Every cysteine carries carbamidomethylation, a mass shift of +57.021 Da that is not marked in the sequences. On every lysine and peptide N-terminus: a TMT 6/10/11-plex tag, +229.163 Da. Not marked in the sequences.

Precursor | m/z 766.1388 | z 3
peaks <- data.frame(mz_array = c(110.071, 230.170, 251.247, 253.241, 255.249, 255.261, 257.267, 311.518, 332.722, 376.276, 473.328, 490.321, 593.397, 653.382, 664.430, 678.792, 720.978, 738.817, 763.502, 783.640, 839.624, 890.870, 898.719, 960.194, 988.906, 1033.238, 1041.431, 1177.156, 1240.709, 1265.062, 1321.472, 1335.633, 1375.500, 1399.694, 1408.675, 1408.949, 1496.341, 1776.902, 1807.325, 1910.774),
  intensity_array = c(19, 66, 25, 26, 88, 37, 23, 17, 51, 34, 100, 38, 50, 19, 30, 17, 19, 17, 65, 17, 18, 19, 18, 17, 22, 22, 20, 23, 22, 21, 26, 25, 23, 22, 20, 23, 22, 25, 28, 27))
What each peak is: 376.276 (y1), 473.328 (y2), 593.397 (b3), 664.430 (b4), 332.722 (b4++), 763.502 (b5), 110.071 (immonium H), 230.170 (cleaved tag)
Match: ILHAVLTDQTYLLLPK (0.90)
Chemical formula: C103[13C]8H184N22[15N]2O27
Monoisotopic mass: 2295.3972 Da
Error: -1.1 ppm
Explained intensity: 35%
Backbone bonds with an ion: 5 of 15
Protein: Short chain dehydrogenase/reductase family 16C, member 5a (A0A3Q2DGL0)
Position in protein: 250-265
Taxon: Cyprinodon variegatus
Residues the ladder does not order: I1-H3, L6-L14

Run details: Source organism: Cyprinodon variegatus. Experimental condition: run type: fraction series; material: liver; sex: male; TMT mix: 5 ethinyl estradiol 100 ng/L pools and 5 solvent control (DMSO) pools; time: 7 days exposure. The digesting enzyme was trypsin. Instrument = LTQ Orbitrap Elite.